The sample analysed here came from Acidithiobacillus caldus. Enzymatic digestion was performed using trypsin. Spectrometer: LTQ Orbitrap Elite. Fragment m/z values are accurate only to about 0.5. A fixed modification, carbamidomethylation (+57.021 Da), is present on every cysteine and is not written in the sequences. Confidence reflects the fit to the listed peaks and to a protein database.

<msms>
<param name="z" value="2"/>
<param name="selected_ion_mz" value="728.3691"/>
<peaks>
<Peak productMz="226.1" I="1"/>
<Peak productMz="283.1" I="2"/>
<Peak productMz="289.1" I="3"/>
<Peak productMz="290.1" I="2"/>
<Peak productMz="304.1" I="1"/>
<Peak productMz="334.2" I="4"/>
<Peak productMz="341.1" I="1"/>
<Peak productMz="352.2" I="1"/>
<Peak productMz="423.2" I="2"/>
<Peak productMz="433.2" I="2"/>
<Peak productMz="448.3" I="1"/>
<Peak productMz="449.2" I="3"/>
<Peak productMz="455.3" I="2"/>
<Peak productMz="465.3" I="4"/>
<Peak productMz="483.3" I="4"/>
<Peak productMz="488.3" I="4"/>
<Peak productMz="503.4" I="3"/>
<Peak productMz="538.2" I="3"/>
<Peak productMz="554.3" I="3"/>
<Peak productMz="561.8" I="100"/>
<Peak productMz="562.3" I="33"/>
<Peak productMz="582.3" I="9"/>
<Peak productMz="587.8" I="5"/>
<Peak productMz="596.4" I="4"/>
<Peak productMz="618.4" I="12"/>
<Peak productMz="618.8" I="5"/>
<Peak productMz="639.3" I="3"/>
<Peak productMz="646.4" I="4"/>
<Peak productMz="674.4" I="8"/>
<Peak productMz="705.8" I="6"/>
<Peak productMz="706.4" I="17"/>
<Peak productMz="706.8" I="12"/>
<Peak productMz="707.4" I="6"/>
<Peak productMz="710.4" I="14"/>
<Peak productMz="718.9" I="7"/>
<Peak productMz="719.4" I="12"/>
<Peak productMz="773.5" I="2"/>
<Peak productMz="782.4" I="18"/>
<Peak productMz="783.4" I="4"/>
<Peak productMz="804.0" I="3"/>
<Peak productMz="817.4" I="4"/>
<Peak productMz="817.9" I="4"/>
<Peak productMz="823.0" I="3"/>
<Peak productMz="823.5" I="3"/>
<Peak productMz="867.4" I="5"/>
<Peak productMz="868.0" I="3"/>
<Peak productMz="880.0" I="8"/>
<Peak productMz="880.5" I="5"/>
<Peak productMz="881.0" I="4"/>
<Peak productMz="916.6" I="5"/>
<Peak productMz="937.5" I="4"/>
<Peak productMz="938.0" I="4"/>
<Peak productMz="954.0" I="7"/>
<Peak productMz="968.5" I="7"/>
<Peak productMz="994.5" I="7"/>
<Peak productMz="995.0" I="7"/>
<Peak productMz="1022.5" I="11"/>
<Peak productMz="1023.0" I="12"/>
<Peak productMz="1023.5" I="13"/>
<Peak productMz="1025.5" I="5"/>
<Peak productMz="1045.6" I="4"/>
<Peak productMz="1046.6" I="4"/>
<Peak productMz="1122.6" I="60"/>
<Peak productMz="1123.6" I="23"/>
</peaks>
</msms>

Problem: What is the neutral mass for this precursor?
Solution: The expression (m/z − 1.00728) × 2 evaluates to 1454.724 Da.

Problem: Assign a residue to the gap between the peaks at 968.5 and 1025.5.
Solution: The gap is 57.0, which matches glycine (G), residue mass 57.0.

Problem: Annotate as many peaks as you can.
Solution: 334.2 b_3, 433.2 y_4, 488.3 b_5, 561.8 y_10(2+), 596.4 y_5, 618.4 y_11(2+), 646.4 a_6, 674.4 b_6, 719.4 prec-H2O(2+), 782.4 y_7, 783.4 y_7 M+1, 968.5 y_8, 1023.5 b_9, 1025.5 y_9, 1122.6 y_10, 1123.6 y_10 M+1

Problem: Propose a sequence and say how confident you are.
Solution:
  YGLPGWSVYNATK [firm, 99%]